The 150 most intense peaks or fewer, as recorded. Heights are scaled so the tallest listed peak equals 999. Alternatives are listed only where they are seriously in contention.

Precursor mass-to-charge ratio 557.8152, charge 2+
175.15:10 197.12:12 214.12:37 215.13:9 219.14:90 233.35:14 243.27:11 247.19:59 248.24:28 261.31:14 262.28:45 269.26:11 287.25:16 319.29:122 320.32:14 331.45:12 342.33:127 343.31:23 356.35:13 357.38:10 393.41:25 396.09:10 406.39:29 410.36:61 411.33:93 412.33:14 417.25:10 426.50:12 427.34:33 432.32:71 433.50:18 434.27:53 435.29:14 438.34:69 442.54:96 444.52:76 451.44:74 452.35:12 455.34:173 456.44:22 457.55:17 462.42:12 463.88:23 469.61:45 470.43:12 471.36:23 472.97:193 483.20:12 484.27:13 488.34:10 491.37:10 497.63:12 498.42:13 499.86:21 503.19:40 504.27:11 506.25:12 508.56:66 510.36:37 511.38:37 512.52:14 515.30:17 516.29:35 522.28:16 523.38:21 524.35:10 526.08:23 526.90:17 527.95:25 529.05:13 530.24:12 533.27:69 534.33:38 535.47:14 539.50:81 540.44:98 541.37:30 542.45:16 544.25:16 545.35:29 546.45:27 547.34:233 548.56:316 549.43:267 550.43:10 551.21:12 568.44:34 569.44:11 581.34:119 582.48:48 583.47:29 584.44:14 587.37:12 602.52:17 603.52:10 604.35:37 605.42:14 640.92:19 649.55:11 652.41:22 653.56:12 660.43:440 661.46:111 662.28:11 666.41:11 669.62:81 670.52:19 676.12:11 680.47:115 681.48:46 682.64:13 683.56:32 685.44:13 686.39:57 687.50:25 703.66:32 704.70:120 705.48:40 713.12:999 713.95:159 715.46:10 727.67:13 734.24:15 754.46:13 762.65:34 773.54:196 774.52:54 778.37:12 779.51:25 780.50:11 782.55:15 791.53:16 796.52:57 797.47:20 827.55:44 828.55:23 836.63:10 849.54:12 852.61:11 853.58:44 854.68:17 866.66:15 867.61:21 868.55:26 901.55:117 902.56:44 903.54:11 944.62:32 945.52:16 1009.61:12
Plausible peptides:
1) VNQIIDLGSR	99%
PTMs: none
Precursor mass error: +1.5 ppm
Matched intensity: 36%
Cleavages seen: 7 of 9
Neutral mass: 1113.616 Da
Order not fixed by the main ion series: V1-N2, S9-R10
What each peak is: 214.12 b_2, 262.28 y_2, 319.29 y_3, 342.33 b_3, 427.34 a_4, 432.32 y_4, 433.50 y_4 13C, 438.34 b_4-NH3, 442.54 y_8-H2O++, 455.34 b_4, 456.44 b_4 13C, 540.44 a_5, 547.34 y_5, 548.56 p-H2O++, 568.44 b_5, 569.44 b_5 13C, 660.43 y_6, 661.46 y_6 13C, 683.56 b_6, 773.54 y_7, 774.52 y_7 13C, 779.51 b_7-NH3, 780.50 b_7-NH3 13C, 796.52 b_7, 797.47 b_7 13C, 853.58 b_8, 854.68 b_8 13C, 901.55 y_8, 902.56 y_8 13C

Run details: Species listed for the study: Bathymodiolus thermophilus and Bathymodiolus azoricus. Experimental condition: material: gill tissue. Enzyme used for proteolysis: trypsin. Fragment masses are of low resolution, good to about 0.5 m/z.